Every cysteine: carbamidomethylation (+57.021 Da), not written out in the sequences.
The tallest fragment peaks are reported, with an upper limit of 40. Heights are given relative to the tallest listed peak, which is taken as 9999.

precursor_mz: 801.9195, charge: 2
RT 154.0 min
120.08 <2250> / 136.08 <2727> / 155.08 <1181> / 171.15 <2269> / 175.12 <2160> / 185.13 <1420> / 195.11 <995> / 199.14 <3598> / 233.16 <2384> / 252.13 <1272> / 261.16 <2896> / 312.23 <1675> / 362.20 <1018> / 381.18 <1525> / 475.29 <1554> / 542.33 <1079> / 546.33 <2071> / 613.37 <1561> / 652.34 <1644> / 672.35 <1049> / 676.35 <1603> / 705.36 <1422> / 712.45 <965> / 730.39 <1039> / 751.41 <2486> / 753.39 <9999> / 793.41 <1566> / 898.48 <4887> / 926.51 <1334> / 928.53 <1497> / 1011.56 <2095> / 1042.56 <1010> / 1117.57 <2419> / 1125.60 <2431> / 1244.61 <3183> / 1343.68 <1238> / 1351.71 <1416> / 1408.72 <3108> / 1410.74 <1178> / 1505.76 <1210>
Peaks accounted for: y1 = 175.12, y5 = 652.34, y6 = 751.41, y7 = 898.48, y8 = 1011.56, y9 = 1125.60, y11 = 1351.71, y11^2 = 676.35, y12 = 1408.72, y13 = 1505.76, y13^2 = 753.39, b2 = 195.11, b3 = 252.13, b7 = 705.36, precursor-17^2 = 793.41, internal PG = 155.08, internal LF-28 = 233.16, internal LF = 261.16, immonium F = 120.08, immonium Y = 136.08
ID: PPGPENLFVNYLSR - almost certain
Calculated mass: 1601.8202 Da
Explained intensity: 60%
From protein: Protein HID1 (HID1, Q8IV36)
Position in protein: 318-331
Observed mass: 1601.824 Da
Residues the ladder does not order: P4-E5, N10-S13

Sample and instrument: Sample: Homo sapiens. Recorded for this sample: material: FFPE prostate tissue; extract: whole cell protein extract; method: super-SILAC spike-in, SAX fractionation, Q Exactive. For these spectra the fragmentation method was HCD.